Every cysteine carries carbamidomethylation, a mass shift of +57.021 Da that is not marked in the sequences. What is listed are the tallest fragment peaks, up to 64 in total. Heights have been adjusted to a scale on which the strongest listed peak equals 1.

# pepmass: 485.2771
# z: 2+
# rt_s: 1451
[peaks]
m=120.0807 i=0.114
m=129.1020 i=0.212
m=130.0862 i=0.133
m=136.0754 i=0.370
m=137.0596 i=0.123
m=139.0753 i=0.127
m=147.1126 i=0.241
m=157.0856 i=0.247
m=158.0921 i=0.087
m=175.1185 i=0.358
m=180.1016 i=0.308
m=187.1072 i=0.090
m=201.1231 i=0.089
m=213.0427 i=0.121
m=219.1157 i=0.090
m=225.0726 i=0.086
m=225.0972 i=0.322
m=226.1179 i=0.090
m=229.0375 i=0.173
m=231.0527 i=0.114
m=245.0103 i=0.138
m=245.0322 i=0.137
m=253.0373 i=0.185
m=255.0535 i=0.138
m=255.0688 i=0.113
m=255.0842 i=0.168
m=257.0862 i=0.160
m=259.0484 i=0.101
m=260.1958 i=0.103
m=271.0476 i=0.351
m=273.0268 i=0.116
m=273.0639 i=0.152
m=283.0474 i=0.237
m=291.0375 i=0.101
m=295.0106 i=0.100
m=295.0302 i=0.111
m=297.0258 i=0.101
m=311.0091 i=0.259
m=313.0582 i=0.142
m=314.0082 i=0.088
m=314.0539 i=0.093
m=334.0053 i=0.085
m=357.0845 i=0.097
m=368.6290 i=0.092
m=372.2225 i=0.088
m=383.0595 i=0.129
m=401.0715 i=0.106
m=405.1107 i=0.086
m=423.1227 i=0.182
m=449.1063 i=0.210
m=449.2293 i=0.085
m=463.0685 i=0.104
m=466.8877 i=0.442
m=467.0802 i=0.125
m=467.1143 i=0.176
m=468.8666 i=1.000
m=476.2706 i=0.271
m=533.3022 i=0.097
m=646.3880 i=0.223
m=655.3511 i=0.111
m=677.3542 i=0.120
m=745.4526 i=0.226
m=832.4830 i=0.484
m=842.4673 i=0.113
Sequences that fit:
- HSVLLSASR: 0.98
Mods: none; Elemental formula: C41H72N14O13; Theoretical neutral mass: 968.5403 Da; Error: -0.7 ppm; Bond coverage: 5 of 8; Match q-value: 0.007; Source protein: Wee1-like protein kinase (WEE1, P30291); Measured neutral mass: 968.540 Da; Stretches of unproven order: L5-S8
Fragment matches:
* 175.12 = y1
* 533.30 = y5
* 646.39 = y6
* 745.45 = y7
* 832.48 = y8
* 225.10 = b2
* 158.09 = y1-NH3
* 476.27 = parent-H2O++

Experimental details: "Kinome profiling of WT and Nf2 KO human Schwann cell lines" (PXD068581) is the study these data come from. Sample organism: Homo sapiens. Peptides were produced with trypsin as the protease. Precursors were fragmented using HCD; instrument: Q Exactive HF.